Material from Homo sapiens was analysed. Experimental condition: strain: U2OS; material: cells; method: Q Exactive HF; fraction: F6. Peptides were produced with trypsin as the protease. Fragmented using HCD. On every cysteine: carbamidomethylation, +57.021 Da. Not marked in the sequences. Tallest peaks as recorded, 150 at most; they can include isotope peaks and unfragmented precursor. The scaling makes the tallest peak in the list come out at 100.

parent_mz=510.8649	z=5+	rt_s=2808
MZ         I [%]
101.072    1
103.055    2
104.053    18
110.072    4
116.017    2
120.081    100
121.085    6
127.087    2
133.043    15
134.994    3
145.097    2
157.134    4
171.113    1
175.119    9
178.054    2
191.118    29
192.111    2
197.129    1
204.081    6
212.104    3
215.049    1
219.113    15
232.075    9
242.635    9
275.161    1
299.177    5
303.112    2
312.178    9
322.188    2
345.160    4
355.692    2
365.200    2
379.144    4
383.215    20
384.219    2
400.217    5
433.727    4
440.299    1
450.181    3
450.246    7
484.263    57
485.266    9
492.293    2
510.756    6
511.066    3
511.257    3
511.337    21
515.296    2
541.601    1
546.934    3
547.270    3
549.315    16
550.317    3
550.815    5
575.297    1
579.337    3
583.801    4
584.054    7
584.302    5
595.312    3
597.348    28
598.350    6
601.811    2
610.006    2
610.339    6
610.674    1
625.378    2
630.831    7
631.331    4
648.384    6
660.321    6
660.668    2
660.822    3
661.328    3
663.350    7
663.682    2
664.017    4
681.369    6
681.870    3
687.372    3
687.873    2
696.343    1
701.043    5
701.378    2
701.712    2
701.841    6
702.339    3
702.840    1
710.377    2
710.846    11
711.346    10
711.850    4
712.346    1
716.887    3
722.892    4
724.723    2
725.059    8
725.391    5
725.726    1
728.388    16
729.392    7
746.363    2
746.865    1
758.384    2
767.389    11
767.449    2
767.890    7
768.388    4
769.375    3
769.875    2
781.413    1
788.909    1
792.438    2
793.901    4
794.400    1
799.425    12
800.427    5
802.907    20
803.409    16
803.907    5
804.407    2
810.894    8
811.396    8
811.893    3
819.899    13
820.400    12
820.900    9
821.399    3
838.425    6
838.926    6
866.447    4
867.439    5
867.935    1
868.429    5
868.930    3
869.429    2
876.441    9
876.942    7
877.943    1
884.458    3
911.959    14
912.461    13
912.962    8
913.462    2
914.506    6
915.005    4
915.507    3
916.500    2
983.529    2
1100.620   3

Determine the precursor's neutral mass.
2549.288 Da, where the mass equals 5 times (m/z − 1.00728).

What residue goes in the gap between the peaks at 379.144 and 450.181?
They sit 71.037 apart, and that matches alanine (A) (residue mass 71.037).

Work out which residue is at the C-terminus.
Arginine (R)

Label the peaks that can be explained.
  175.119 y(1)
  312.178 y(2)
  383.215 y(3)
  192.111 y(3)^2
  484.263 y(4)
  242.635 y(4)^2
  597.348 y(5)
  299.177 y(5)^2
  728.388 y(6)
  799.425 y(7)
  400.217 y(7)^2
  914.506 y(16)^2
  610.006 y(16)^3
  663.350 y(17)^3
  701.043 y(18)^3
  724.723 y(19)^3
  219.113 b(2)
  379.144 b(3)
  450.181 b(4)
  769.375 b(13)^2
  819.899 b(14)^2
  546.934 b(14)^3
  876.441 b(15)^2
  911.959 b(16)^2
  579.337 y(5)-H2O
  710.377 y(6)-H2O
  355.692 y(6)-H2O^2
  781.413 y(7)-H2O
  810.894 b(14)-H2O^2
  867.439 b(15)-H2O^2
  191.118 a(2)
  197.129 internal PV
  204.081 internal AC-CO
  232.075 internal AC
  303.112 internal ACA
  345.160 internal CAI
  104.053 imm. M
  110.072 imm. H
  120.081 imm. F
  133.043 imm. C(cam)
  121.085 imm. F+i
  384.219 y(3)+i
  485.266 y(4)+i
  547.270 b(14)^3+i
  598.350 y(5)+i
  663.682 y(17)^3+i
  664.017 y(17)^3+2i
  701.378 y(18)^3+i
  701.712 y(18)^3+2i
  729.392 y(6)+i
  769.875 b(13)^2+i
  800.427 y(7)+i
  811.396 b(14)-H2O^2+i
  811.893 b(14)-H2O^2+2i
  820.400 b(14)^2+i
  820.900 b(14)^2+2i
  821.399 b(14)^2+3i
  867.935 b(15)-H2O^2+i
  876.942 b(15)^2+i
  912.461 b(16)^2+i
  912.962 b(16)^2+2i
  913.462 b(16)^2+3i
  915.005 y(16)^2+i
  915.507 y(16)^2+2i

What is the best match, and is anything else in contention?
FACAICPHRPVLDTLAMLTAHR [99%]

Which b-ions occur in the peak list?
b2, b3, b4, b13, b14, b15 and b16.

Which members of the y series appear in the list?
y1, y2, y3, y4, y5, y6, y7, y16, y17, y18 and y19.

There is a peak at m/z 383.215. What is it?
m/z 383.215: y(3), the last 3 residues (AHR), charge 1+.

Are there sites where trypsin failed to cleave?
No, none.